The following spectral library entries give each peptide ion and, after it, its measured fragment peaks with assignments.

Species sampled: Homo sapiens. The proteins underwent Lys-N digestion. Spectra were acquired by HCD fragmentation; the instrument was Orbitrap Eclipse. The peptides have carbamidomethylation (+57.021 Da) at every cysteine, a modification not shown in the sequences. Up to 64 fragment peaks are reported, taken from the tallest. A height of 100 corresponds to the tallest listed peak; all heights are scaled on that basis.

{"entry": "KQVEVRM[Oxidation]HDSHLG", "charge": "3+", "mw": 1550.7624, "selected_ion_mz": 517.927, "peak_list": [[129.102, 100], [189.123, 25, "y2"], [197.103, 16], [200.139, 10], [225.098, 18], [229.023, 9], [239.150, 10, "b2-H2O"], [240.134, 15, "b2-NH3"], [326.182, 10, "y3"], [413.213, 27, "y4"], [418.882, 20], [424.558, 20], [426.202, 8], [434.216, 10], [440.213, 24], [445.891, 40], [453.769, 9], [455.556, 10], [490.921, 19], [496.594, 29, "prec-CH4SO+++"], [502.255, 9, "y9-CH4SO++"], [508.257, 12], [512.253, 9, "prec-NH3+++"], [522.253, 15], [534.256, 13, "y9++"], [538.287, 16], [540.253, 20], [554.255, 17], [563.775, 11], [570.280, 20, "b9++"], [572.285, 12], [577.767, 12], [578.799, 10], [581.798, 12], [586.277, 14], [595.281, 10], [595.766, 17], [598.778, 8, "y10++"], [604.283, 24], [609.280, 9], [613.800, 30, "b10++"], [616.311, 47, "y11-CH4SO++"], [618.281, 13], [618.798, 12], [636.332, 29], [641.825, 9], [642.317, 11], [648.308, 35, "y11++"], [650.329, 28], [659.816, 18], [665.308, 9], [668.331, 26], [671.338, 15], [671.830, 20], [673.325, 13, "b11-H2O++"], [680.340, 32, "y12-CH4SO++"], [682.328, 36, "b11++"], [703.331, 8, "y12-H2O++"], [703.826, 12, "y12-NH3++"], [712.343, 28, "y12++"], [819.417, 10], [883.418, 10], [947.470, 14], [1011.466, 9]]}
Match confidence: very high, 98%

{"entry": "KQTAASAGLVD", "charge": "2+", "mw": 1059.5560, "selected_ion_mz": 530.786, "peak_list": [[120.081, 5], [129.102, 39], [130.050, 4], [134.045, 5, "y1"], [136.076, 12], [141.102, 5], [143.119, 3], [147.076, 5], [148.061, 3], [173.129, 4], [195.113, 4], [213.160, 3, "LV internal"], [229.034, 6], [233.113, 34, "y2"], [240.133, 6, "b2-NH3"], [258.107, 3], [320.675, 7, "b7-H2O++"], [329.679, 5, "b7++"], [357.173, 3], [358.191, 11, "b8++"], [387.866, 4], [404.184, 3], [429.244, 3, "b4"], [472.589, 2], [478.243, 5], [486.277, 3], [500.278, 8, "b5"], [501.272, 4], [523.268, 3], [524.635, 3], [525.588, 4], [545.783, 3], [546.275, 4], [566.632, 9], [566.974, 4], [569.302, 5, "b6-H2O"], [570.282, 5, "b6-NH3"], [575.969, 5], [576.301, 5], [587.309, 7, "b6"], [588.320, 3], [634.349, 4], [644.330, 3], [649.332, 3], [658.353, 7, "b7"], [686.395, 3], [697.360, 10, "b8-H2O"], [700.381, 3], [710.304, 3], [715.371, 87, "b8"], [717.420, 6], [729.406, 3], [732.355, 2], [783.433, 2], [792.437, 4], [793.419, 3], [794.921, 3], [800.460, 16, "a9"], [803.470, 9], [810.445, 15, "b9-H2O"], [828.454, 100, "b9"], [914.474, 3], [927.525, 3, "b10"], [932.506, 11]]}
Match confidence: very high, 99%